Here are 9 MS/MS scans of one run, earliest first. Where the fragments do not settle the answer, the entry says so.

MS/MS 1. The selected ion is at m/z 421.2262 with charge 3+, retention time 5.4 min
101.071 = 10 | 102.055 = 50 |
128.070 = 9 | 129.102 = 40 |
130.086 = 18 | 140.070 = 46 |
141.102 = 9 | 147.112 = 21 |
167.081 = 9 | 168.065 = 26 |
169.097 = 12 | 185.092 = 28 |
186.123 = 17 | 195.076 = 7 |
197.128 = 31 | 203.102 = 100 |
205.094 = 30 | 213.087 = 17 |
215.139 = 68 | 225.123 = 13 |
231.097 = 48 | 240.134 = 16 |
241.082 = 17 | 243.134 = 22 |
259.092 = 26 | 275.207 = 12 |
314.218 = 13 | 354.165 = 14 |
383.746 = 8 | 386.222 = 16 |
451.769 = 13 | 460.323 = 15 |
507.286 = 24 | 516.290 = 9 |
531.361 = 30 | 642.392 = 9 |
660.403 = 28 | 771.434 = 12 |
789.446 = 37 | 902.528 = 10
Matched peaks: 102.055 (E immonium), 129.102 (y1-H2O), 130.086 (y1-NH3), 147.112 (y1), 203.102 (a2), 213.087 (b2-H2O), 215.139 (int(EL-CO)), 225.123 (int(EL-H2O)), 231.097 (b2), 241.082 (int(EE-H2O)), 243.134 (int(EL)), 259.092 (int(EE)), 275.207 (y2), 314.218 (int(K(cam)K)), 386.222 (y6-H2O 2+), 451.769 (y7 2+), 460.323 (y3), 507.286 (y8-H2O 2+), 516.290 (y8 2+), 531.361 (y4), 642.392 (y5-H2O), 660.403 (y5), 771.434 (y6-H2O), 789.446 (y6), 902.528 (y7)
Candidate peptides:
1) TEELEEAK(cam)KK - 70%
2) TEELEEAKK(cam)K - 5%
3) another sequence or form - 25%

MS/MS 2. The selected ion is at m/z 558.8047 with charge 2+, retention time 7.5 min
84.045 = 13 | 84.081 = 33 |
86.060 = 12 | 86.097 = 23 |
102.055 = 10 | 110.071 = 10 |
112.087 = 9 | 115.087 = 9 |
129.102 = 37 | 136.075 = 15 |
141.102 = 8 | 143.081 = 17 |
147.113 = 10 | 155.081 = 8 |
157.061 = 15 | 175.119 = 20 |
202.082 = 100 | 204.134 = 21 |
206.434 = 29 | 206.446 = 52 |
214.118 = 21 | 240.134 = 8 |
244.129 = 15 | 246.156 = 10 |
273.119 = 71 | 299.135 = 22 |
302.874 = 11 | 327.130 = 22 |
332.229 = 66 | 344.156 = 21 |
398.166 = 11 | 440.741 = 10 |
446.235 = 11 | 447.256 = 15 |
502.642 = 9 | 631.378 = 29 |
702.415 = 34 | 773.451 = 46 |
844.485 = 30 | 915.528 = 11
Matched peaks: 84.081 (K-NH3 immonium), 86.097 (L/I immonium), 115.087 (int(AA-CO)), 129.102 (y1-H2O), 143.081 (int(AA)), 147.113 (y1), 202.082 (b2), 214.118 (int(AAA)), 273.119 (b3), 327.130 (b4-NH3), 332.229 (y2), 344.156 (b4), 398.166 (b5-NH3), 447.256 (y3), 631.378 (y5), 702.415 (y6), 773.451 (y7), 844.485 (y8), 915.528 (y9)
Candidate peptides:
1) SNAAAAALDK(cam)K - 75%
2) another sequence or form - 25%

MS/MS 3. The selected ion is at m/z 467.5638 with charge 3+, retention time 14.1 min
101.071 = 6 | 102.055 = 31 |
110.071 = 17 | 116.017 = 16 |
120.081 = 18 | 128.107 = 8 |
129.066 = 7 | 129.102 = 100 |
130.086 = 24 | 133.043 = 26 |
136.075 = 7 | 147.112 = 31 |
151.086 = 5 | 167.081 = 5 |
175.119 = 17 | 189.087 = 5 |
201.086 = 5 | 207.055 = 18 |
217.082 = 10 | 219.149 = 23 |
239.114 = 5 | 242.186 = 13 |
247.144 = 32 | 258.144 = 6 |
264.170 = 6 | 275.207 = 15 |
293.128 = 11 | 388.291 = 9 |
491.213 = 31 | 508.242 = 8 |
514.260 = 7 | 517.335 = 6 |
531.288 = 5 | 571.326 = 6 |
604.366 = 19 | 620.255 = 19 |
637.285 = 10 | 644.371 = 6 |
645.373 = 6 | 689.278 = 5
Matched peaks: 102.055 (E immonium), 129.102 (y1-H2O), 130.086 (y1-NH3), 133.043 (C(cam) immonium), 147.112 (y1), 242.186 (b2), 275.207 (y2), 388.291 (y3), 491.213 (b4-NH3), 508.242 (b4), 517.335 (y4), 604.366 (y5), 620.255 (b5-NH3), 637.285 (b5)
Candidate peptides:
1) KLEDEC(cam)SELKK with a sodium ion in place of a proton (+21.982 Da); the site is not settled - 90%

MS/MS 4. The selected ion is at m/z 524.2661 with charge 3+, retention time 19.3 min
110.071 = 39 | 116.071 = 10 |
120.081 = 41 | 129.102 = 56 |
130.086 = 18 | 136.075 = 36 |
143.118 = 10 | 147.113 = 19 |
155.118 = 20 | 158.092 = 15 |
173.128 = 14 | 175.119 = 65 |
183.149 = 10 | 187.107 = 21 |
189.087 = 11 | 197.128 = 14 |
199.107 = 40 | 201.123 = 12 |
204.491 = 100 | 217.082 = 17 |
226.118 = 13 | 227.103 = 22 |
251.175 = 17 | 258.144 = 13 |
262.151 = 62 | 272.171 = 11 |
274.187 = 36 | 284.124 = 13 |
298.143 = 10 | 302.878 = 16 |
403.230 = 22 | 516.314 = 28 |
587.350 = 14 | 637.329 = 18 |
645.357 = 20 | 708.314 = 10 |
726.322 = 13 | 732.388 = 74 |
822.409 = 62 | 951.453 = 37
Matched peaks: 110.071 (H immonium), 158.092 (y1-NH3), 175.119 (y1), 274.187 (y2), 298.143 (b5 2+), 403.230 (y3), 516.314 (y4), 645.357 (y5), 708.314 (b6-H2O), 726.322 (b6), 732.388 (y6)
Candidate peptides:
1) (+26)-SKHESMISELEVR - 80%
2) another sequence or form - 20%

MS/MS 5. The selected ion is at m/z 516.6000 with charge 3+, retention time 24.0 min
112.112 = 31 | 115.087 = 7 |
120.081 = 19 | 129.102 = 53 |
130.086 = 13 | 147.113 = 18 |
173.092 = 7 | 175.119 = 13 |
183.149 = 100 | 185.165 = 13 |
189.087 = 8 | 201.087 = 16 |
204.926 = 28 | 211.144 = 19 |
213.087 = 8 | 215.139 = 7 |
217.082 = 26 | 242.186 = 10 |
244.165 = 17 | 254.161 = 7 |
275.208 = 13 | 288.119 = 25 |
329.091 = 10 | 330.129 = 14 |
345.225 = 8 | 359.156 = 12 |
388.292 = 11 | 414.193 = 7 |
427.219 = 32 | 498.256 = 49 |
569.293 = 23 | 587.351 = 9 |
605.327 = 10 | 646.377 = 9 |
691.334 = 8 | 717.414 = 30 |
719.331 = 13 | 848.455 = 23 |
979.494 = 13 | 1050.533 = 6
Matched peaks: 129.102 (y1-H2O), 130.086 (y1-NH3), 147.113 (y1), 173.092 (int(AE-CO)), 183.149 (a2), 189.087 (int(TD-CO)), 201.087 (int(AE)), 211.144 (b2), 215.139 (int(IT)), 217.082 (int(TD)), 242.186 (int(LK)), 275.208 (y2), 288.119 (int(TDA)), 330.129 (int(AEE)), 359.156 (int(TDAA)), 388.292 (y3), 427.219 (b4), 498.256 (b5), 569.293 (b6), 646.377 (y5), 717.414 (y6), 848.455 (y7), 979.494 (y8), 1050.533 (y9)
Candidate peptides:
1) (+26)-AITDAAMMAEELKK - 90%

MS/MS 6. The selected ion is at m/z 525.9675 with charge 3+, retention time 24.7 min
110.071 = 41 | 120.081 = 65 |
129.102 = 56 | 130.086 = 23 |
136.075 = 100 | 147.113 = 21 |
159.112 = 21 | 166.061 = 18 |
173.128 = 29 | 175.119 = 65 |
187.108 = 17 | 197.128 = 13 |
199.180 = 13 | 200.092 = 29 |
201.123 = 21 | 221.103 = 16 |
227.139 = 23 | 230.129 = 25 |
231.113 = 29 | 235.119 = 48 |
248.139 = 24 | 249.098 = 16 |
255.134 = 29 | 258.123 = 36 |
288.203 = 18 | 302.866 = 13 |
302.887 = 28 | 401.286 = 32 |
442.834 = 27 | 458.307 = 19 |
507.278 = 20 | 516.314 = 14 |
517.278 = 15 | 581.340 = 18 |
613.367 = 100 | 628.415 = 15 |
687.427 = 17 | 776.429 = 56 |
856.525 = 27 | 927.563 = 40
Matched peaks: 110.071 (H immonium), 159.112 (a2), 175.119 (y1), 187.108 (b2), 288.203 (y2), 401.286 (y3), 458.307 (y4), 581.340 (y11 2+), 628.415 (y6), 856.525 (y8), 927.563 (y9)
Candidate peptides:
1) VSLDPHAQ(deam)VAVGILR - 98%

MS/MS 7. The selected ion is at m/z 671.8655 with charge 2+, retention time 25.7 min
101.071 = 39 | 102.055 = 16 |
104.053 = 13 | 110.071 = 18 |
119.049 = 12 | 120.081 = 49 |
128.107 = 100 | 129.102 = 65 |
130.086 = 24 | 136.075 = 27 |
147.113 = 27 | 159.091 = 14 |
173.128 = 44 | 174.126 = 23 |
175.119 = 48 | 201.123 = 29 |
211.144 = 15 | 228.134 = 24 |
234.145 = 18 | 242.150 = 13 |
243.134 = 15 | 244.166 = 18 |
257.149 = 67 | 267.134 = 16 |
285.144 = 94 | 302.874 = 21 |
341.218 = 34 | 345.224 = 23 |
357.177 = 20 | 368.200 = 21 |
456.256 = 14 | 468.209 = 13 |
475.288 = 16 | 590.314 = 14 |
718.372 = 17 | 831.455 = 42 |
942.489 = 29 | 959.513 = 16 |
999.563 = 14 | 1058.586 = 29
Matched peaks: 101.071 (Q immonium), 102.055 (E immonium), 128.107 (a1), 129.102 (y1-H2O), 130.086 (y1-NH3), 147.113 (y1), 228.134 (int(VQ)), 234.145 (y2), 242.150 (int(QL)), 257.149 (a2), 267.134 (b2-H2O), 285.144 (b2), 341.218 (int(VQL)), 357.177 (int(EVQ)), 475.288 (y4), 590.314 (y5), 718.372 (y6), 831.455 (y7), 942.489 (y8-NH3), 959.513 (y8), 1058.586 (y9)
Candidate peptides:
1) (ac)-LEVQLQDLQSK - 70%
2) another sequence or form - 30%

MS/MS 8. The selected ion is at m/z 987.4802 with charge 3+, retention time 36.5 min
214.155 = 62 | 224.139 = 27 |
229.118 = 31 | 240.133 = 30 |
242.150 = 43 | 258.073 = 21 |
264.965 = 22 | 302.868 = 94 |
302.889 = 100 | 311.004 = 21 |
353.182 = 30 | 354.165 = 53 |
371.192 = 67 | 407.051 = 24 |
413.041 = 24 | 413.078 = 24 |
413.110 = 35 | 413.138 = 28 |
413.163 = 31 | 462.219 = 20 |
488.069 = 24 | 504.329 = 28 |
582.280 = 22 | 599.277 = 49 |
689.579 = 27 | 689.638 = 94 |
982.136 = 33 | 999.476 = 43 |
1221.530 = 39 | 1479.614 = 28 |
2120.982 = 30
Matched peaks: 214.155 (a2), 224.139 (b2-H2O), 229.118 (int(EV)), 242.150 (b2), 353.182 (b3-H2O), 354.165 (b3-NH3), 371.192 (b3), 462.219 (y4), 582.280 (b5-NH3), 599.277 (y5), 999.476 (y9), 1221.530 (y11), 1479.614 (y13), 2120.982 (y19)
Candidate peptides:
1) QLEVEKLELQSALEEAEASLEHEEGK, carrying a sodium ion in place of a proton (+21.982 Da) at an undetermined site - 40%
2) another sequence or form - 60%

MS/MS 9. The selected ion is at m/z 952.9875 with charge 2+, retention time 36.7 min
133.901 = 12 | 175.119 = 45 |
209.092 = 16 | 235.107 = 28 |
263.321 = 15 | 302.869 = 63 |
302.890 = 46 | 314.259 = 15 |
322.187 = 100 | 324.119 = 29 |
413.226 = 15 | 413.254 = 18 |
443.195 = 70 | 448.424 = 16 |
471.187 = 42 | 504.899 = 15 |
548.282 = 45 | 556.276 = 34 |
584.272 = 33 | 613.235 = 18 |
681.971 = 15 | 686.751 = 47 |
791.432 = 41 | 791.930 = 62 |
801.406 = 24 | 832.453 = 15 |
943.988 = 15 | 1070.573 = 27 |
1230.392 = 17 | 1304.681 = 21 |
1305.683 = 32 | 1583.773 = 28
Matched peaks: 175.119 (y1), 209.092 (b2), 235.107 (int(SF)), 322.187 (y2), 324.119 (b3), 443.195 (a4), 471.187 (b4), 548.282 (y4), 556.276 (a5), 584.272 (b5), 791.432 (y14 2+), 791.930 (y14 2+ M+1), 801.406 (y7-NH3), 943.988 (prec-H2O 2+), 1070.573 (y10-NH3), 1304.681 (y12-NH3), 1305.683 (y12-NH3 M+1), 1583.773 (b15)
Candidate peptides:
1) Q(-nh3)PDFISFGLVGGRPEFR - 35%
2) another sequence or form - 65%

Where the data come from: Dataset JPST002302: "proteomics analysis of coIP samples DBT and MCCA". Material from Mus musculus was analysed. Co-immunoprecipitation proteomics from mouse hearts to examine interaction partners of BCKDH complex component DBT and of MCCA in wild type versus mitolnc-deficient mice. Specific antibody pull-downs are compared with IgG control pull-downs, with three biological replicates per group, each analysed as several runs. Sample details: genotype: wild type; treatment: IgG control pull-down. The protein sample was treated with trypsin for digestion. The fragmentation method was HCD, and the measurements were made on Q Exactive.